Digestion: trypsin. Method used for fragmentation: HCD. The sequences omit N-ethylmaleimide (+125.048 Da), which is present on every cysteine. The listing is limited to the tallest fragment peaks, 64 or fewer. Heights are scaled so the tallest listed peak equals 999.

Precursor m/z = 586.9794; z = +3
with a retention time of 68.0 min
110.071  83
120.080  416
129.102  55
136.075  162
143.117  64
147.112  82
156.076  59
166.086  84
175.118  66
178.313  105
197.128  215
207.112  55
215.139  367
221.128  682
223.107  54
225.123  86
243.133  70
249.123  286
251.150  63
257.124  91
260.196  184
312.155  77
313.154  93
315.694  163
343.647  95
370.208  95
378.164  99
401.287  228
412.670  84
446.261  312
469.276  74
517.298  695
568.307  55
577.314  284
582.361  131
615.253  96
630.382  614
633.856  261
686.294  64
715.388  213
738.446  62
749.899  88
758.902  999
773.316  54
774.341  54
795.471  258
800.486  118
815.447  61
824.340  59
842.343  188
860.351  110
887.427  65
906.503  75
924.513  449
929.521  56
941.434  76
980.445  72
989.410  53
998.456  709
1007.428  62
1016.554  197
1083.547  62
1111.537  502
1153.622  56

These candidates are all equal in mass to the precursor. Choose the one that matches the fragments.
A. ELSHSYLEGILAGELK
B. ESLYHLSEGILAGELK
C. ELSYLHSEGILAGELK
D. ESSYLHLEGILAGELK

ELSYLHSEGILAGELK, option C. The b and y ions that match come to 12 for A, 12 for B, 16 for C and 9 for D.

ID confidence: firm, 99%
Interpreted peaks: 147.112 [y_1], 260.196 [y_2], 446.261 [y_4], 517.298 [y_5], 630.382 [y_6], 315.694 [y_6++], 800.486 [y_8], 929.521 [y_9], 1016.554 [y_10], 1153.622 [y_11], 577.314 [y_11++], 633.856 [y_12++], 715.388 [y_13++], 758.902 [y_14++], 815.447 [y_15++], 243.133 [b_2], 129.102 [y_1-H2O], 568.307 [y_11-H2O++], 749.899 [y_14-H2O++], 225.123 [b_2-H2O], 312.155 [b_3-H2O], 941.434 [b_8-H2O], 998.456 [b_9-H2O], 1111.537 [b_10-H2O], 215.139 [a_2], 251.150 [LH internal], 110.071 [immonium H], 136.075 [immonium Y]